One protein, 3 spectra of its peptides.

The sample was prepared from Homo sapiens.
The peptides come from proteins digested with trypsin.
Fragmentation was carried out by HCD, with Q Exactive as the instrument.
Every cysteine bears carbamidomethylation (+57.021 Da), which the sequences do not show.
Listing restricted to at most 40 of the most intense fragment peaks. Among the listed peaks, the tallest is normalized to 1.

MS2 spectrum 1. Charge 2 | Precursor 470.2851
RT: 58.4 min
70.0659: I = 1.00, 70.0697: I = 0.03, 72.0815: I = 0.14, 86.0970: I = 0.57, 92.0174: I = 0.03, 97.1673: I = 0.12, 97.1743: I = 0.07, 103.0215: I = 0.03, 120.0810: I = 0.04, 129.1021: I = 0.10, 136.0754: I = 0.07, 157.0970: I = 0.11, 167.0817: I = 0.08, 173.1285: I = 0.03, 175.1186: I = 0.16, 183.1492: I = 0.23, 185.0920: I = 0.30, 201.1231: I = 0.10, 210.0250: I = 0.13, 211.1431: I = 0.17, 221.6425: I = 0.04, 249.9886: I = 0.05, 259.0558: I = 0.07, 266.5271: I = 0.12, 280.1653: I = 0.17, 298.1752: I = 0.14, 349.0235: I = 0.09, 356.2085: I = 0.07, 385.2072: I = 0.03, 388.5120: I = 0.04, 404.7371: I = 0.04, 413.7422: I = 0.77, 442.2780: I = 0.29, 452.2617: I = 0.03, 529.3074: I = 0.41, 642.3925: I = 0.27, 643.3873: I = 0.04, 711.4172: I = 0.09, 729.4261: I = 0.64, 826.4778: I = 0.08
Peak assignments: 175.1186 y1 +R, 442.2780 y4 +PVA, 221.6425 y4(2+), 529.3074 y5 +S, 642.3925 y6 +L, 729.4261 y7 +S, 826.4778 y8 +P, 413.7422 y8(2+), 211.1431 b2 +LP, 298.1752 b3 +S, 711.4172 y7-H2O, 356.2085 y7-H2O(2+), 404.7371 y8-H2O(2+), 280.1653 b3-H2O, 183.1492 a2, 157.0970 internal PS-CO, 167.0817 internal PS-H2O, 173.1285 internal SL-CO, 185.0920 internal PS, 201.1231 internal SL, 385.2072 internal PSLS, 70.0659 immonium P, 72.0815 immonium V, 86.0970 immonium L/I
Candidate: LPSLSPVAR (0.99)

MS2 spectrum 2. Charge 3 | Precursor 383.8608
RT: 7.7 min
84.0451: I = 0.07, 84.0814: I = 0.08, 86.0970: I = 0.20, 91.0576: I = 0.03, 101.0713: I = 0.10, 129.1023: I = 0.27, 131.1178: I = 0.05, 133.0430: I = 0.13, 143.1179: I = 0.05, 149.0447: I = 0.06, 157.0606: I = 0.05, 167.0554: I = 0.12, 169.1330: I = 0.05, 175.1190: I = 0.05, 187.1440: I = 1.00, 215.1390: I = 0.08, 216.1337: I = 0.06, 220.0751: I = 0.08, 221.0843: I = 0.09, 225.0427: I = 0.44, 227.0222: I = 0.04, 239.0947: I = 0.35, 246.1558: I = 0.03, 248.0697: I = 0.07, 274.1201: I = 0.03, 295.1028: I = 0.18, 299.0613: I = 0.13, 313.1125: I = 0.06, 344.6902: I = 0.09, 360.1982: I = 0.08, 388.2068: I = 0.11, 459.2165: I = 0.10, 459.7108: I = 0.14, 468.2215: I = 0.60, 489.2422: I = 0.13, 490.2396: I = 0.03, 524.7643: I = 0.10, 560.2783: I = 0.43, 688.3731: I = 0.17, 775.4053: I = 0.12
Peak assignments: 175.1190 y1 +R, 246.1558 y2 +A, 360.1982 y3 +N, 489.2422 y4 +E, 560.2783 y5 +A, 688.3731 y6 +K, 344.6902 y6(2+), 775.4053 y7 +S, 388.2068 y7(2+), 468.2215 y8(2+) +C, 524.7643 y9(2+) +L, 215.1390 b2 +TL, 459.2165 y8-H2O(2+), 459.7108 y8-NH3(2+), 187.1440 a2, 216.1337 internal SK, 220.0751 internal CS-CO, 248.0697 internal CS, 274.1201 internal LC, 84.0451 immonium E-H2O, 84.0814 immonium K-NH3, 86.0970 immonium L/I, 133.0430 immonium C(cam)
Candidate: TLCSKAENAR (0.99)

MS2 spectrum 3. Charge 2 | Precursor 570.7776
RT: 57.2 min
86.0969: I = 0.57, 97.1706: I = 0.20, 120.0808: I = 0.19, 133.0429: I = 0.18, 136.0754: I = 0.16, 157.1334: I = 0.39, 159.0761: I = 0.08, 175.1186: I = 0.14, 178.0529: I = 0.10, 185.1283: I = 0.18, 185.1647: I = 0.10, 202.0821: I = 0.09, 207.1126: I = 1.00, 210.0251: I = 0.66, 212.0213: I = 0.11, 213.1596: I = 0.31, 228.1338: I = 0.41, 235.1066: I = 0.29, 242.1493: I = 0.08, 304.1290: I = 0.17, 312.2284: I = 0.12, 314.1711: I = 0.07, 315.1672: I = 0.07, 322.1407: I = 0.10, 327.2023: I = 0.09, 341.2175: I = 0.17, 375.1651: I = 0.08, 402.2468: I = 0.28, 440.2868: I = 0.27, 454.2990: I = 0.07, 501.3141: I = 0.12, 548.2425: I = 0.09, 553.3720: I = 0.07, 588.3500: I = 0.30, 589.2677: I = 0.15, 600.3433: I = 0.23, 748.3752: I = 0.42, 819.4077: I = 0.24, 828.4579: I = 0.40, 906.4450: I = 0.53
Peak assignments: 175.1186 y1 +R, 402.2468 y4 +GLG, 501.3141 y5 +V, 588.3500 y6 +S, 748.3752 y7 +C, 819.4077 y8 +A, 906.4450 y9 +S, 235.1066 b2 +SF, 322.1407 b3 +S, 304.1290 b3-H2O, 375.1651 b4-H2O, 207.1126 a2, 159.0761 internal SA, 228.1338 internal GLG, 327.2023 internal VGLG, 86.0969 immonium L/I, 120.0808 immonium F, 133.0429 immonium C(cam)
Candidate: SFSACSVGLGR (0.99)

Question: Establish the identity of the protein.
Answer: Keratin, type I cuticular Ha5 (KRT35, Q92764).

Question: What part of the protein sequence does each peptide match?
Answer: LPSLSPVAR (39-47), SFSACSVGLGR (48-58), TLCSKAENAR (158-167).

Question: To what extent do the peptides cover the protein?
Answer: 7% (30 of 455 residues).